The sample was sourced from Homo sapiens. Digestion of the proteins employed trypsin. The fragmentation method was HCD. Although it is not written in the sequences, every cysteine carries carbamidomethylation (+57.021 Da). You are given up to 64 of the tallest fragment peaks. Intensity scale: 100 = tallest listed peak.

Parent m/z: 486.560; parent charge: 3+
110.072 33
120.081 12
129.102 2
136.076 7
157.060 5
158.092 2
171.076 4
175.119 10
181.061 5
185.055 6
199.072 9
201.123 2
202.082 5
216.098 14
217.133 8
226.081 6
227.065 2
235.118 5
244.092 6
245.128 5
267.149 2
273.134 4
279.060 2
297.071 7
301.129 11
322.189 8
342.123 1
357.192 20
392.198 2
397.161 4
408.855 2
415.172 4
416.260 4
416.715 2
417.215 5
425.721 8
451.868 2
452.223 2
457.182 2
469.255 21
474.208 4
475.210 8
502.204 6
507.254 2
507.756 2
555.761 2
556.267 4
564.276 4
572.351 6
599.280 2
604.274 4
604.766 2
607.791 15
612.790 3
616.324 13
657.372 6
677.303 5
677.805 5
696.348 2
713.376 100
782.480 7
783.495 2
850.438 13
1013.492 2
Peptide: NESNYHPFFFR [0.99]
Monoisotopic mass: 1456.6524 Da
Share of listed intensity explained: 74%
Cleavages seen: 9 of 10
Protein match: Interleukin-17 receptor D (IL17RD, Q8NFM7)
Location: 171-181
Taxon: Homo sapiens
Annotated peaks: 110.072 immonium H, 120.081 immonium F, 136.076 immonium Y, 158.092 y1-NH3, 175.119 y1, 202.082 int. SN, 216.098 a2, 217.133 int. PF-CO, 226.081 b2-H2O, 227.065 b2-NH3, 235.118 int. HP, 244.092 b2, 245.128 int. PF, 273.134 int. YH-CO, 301.129 int. YH, 322.189 y2, 357.192 y5²⁺, 392.198 int. PFF, 415.172 int. NYH, 425.721 y6²⁺, 469.255 y3, 502.204 int. SNYH, 507.254 y7²⁺, 555.761 y8-NH3²⁺, 564.276 y8²⁺, 599.280 y9-NH3²⁺, 607.791 y9²⁺, 616.324 y4, 696.348 y5-NH3, 713.376 y5, 850.438 y6, 1013.492 y7